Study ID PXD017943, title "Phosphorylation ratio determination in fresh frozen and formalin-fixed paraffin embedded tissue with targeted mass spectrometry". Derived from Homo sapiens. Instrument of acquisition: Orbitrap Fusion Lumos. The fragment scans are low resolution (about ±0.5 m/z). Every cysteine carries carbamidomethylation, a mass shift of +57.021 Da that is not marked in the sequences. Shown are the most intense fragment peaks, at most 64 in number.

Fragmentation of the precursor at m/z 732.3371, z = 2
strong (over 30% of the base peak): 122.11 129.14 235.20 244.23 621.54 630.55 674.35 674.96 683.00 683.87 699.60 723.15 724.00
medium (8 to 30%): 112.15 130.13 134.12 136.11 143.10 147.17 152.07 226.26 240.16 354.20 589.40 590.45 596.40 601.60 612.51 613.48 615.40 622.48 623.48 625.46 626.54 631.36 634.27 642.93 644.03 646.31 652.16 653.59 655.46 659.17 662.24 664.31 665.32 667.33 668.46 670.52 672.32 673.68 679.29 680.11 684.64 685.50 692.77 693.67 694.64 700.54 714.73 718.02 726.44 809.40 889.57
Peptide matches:
#1 HPHPGSS(ph)PETLPK, likely, 65%
#2 HPHPGS(ph)SPETLPK, long shot, 10%
#3 HPHPGSSPET(ph)LPK, long shot, 10%
Interpreted peaks, taking the likeliest candidate: 683.00 [prec-H3PO4 2+]; 235.20 [b(2)]; 129.14 [y(1)-H2O]; 723.15 [prec-H2O 2+]; 244.23 [y(2)]; 147.17 [y(1)]; 354.20 [b(3)-H2O]; 226.26 [y(2)-H2O]